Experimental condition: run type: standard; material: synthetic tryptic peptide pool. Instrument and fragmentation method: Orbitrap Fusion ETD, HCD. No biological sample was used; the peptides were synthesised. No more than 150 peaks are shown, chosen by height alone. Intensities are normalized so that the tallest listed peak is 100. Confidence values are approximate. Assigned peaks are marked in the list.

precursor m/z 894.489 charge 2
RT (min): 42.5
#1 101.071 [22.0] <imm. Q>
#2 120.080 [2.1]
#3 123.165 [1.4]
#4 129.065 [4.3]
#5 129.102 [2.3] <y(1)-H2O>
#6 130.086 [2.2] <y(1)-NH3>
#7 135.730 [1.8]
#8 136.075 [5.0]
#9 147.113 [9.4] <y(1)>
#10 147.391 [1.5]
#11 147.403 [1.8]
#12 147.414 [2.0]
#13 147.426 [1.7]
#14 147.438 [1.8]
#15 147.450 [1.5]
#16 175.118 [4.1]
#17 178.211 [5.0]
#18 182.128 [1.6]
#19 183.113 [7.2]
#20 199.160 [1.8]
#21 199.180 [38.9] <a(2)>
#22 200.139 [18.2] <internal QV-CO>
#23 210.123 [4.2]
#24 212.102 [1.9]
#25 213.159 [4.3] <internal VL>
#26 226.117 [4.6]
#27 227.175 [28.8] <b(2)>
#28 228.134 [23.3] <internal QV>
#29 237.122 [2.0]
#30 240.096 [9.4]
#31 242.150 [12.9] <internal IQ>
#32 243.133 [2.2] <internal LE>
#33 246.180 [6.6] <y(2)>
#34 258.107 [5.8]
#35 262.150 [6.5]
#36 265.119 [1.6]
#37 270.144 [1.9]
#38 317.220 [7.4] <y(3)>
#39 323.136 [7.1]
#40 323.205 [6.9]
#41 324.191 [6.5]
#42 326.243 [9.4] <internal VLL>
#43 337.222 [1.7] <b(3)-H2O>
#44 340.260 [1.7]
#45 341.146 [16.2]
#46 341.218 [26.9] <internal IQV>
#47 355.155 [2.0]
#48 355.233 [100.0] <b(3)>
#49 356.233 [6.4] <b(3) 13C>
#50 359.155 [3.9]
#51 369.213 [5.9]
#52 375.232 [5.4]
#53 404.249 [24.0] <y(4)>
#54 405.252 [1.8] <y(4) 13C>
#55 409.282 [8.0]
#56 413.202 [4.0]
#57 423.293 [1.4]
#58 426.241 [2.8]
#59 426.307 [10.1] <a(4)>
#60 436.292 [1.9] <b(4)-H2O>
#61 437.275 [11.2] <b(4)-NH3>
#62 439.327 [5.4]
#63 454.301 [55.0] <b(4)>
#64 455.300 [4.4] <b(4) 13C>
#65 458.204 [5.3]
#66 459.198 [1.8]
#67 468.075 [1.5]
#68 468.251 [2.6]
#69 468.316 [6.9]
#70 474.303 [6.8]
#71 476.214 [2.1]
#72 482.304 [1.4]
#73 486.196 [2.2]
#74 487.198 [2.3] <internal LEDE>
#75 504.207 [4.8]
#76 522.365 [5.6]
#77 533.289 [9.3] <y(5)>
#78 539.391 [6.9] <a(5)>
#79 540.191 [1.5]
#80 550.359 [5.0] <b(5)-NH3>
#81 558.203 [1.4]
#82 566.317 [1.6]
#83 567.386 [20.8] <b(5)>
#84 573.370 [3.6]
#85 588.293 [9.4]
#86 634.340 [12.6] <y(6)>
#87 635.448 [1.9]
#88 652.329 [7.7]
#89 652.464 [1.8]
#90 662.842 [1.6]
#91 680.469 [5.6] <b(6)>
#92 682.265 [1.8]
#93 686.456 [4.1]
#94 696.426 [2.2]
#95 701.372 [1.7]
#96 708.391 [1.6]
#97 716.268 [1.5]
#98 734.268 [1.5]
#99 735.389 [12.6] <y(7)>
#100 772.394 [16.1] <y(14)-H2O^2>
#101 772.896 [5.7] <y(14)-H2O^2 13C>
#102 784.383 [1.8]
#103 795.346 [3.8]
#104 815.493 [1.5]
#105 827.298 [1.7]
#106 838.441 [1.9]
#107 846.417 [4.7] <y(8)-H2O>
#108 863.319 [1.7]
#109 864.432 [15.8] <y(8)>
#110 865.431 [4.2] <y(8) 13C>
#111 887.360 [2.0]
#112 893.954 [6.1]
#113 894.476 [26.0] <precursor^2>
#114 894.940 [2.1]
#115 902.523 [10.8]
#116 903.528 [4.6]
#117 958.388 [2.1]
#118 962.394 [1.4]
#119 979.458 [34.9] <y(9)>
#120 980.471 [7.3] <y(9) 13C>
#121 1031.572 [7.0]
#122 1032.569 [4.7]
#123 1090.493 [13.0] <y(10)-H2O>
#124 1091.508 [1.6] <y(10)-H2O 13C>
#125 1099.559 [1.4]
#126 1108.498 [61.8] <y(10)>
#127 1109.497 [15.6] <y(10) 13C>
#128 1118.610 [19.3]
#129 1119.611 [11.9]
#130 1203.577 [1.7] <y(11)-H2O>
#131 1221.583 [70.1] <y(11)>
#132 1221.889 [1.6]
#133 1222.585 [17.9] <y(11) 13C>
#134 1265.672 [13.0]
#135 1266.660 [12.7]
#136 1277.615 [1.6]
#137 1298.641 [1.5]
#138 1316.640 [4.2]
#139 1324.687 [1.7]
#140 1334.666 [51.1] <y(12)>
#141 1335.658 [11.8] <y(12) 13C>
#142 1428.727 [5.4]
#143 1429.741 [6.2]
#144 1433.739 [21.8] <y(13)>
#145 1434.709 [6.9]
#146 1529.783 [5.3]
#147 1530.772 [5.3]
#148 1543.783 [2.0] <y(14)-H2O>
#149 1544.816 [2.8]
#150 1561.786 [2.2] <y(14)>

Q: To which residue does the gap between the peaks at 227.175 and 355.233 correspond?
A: It works out to 128.058, which fits glutamine (Q) (residue mass 128.059).

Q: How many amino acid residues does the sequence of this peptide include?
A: Its length is 16 residues.

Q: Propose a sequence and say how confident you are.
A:
1) LIQVLLEDETTESAVK, 0.99

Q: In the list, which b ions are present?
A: b2, b3, b4, b5 and b6.

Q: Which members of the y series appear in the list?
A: y1, y2, y3, y4, y5, y6, y7, y8, y9, y10, y11, y12, y13 and y14.